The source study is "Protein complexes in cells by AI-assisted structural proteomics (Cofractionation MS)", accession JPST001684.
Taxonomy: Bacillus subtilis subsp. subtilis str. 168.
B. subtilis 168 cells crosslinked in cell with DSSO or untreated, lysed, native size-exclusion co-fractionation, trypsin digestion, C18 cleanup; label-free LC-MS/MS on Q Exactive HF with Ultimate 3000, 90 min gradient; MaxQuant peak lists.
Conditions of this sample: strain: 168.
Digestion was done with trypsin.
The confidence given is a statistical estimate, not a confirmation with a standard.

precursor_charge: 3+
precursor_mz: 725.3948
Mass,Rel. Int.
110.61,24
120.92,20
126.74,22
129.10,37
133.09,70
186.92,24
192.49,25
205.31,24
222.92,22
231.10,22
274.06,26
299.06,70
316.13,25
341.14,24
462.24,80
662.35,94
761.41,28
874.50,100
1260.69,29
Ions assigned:
m/z 462.24: y3
m/z 662.35: y5
m/z 761.41: y6
m/z 874.50: y7
m/z 1260.69: y11
m/z 129.10: y1-H2O
m/z 231.10: internal ET
m/z 316.13: internal WE
Shortlist:
* QAIQSTTIAGETVIVSIWEK	0.90
Modified residues: none
Formula: C97H160N24O32
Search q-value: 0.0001
Protein's organism: Bacillus subtilis